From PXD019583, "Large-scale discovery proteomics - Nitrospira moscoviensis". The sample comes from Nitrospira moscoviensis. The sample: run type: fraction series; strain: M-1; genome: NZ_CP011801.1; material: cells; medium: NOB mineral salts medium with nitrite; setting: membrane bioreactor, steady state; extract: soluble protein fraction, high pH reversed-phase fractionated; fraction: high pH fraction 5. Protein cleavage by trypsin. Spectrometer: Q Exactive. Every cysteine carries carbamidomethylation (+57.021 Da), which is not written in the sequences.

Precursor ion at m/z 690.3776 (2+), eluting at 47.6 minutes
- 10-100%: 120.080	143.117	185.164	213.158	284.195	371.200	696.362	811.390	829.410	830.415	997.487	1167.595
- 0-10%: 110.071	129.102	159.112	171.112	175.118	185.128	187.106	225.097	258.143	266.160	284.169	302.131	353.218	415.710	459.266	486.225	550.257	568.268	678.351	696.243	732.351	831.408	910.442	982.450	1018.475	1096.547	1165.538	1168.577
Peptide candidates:
#1 VIAVSVDPLDSHK | 0.99
Chemical formula: C61H102N16O20
Explained intensity: 79%
Source protein: Peroxiredoxin (bcp3, A0A0K2GCR5)
Labelled peaks:
ion	m/z
imm. H	110.071
y1-H2O	129.102
int AV-CO	143.117
int VS-CO	159.112
int AV	171.112
int IA	185.128
a2	185.164
int VS	187.106
b2	213.158
int SH	225.097
int AVS	258.143
y2-H2O	266.160
y2	284.169
b3	284.195
int SVD	302.131
y3	371.200
y4	486.225
int PLDSH	550.257
y6-H2O	678.351
y6	696.362
y7	811.390
y8	910.442
y9	997.487
y10	1096.547
y11	1167.595